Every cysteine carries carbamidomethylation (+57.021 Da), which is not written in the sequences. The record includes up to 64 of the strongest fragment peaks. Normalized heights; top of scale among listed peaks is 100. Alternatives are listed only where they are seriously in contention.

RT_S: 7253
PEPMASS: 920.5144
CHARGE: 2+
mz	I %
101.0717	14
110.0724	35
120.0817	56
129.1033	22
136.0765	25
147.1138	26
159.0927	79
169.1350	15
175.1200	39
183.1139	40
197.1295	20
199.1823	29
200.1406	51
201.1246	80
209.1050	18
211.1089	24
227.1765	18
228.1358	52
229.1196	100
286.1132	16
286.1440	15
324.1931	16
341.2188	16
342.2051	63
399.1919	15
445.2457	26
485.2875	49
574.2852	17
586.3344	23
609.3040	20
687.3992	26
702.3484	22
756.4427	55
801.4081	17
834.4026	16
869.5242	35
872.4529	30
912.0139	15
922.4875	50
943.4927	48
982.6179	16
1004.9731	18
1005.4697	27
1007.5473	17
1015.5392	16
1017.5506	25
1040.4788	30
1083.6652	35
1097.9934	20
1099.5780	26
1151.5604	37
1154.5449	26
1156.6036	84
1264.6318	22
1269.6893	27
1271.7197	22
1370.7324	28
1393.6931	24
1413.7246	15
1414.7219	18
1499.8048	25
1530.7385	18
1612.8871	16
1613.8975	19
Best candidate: QVINNGMTLLGLTPVNR
Confidence: near certain
Mods: none | Theoretical neutral mass: 1839.0037 Da | Error: +5.8 ppm | Explained intensity: 28% | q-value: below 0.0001 | Source protein: arginine--tRNA ligase (CAALFM_C101530CA, A0A1D8PCI5) | Location: 605-621 | Protein's organism: Candida albicans | Precursor neutral mass: 1839.014 Da
Fragment matches:
  101.0717 a1
  175.1200 y1
  200.1406 a2
  211.1089 b2-NH3
  228.1358 b2
  324.1931 b3-NH3
  341.2188 b3
  485.2875 y4
  586.3344 y5
  609.3040 b6-NH3
  756.4427 y7
  869.5242 y8
  912.0139 p-NH3++
  982.6179 y9
  1083.6652 y10
  1271.7197 y12
  1499.8048 y14
  1612.8871 y15
  1613.8975 y15 13C
Further peaks fit a co-eluting peptide: EVLILDAPEDHHEIGEYDNLVWR, charge 3, m/z 921.46; its peaks: b2 229.1196, b3 342.2051, y5 687.3992, y9 1151.5604, y10 1264.6318, y12 1530.7385

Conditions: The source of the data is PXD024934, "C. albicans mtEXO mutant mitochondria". The sample was taken from Candida albicans. Experimental condition: material: isolated mitochondria; extract: FASP trypsin digest. Protein cleavage by trypsin. Acquisition details: instrument LTQ Orbitrap Elite, fragmentation HCD.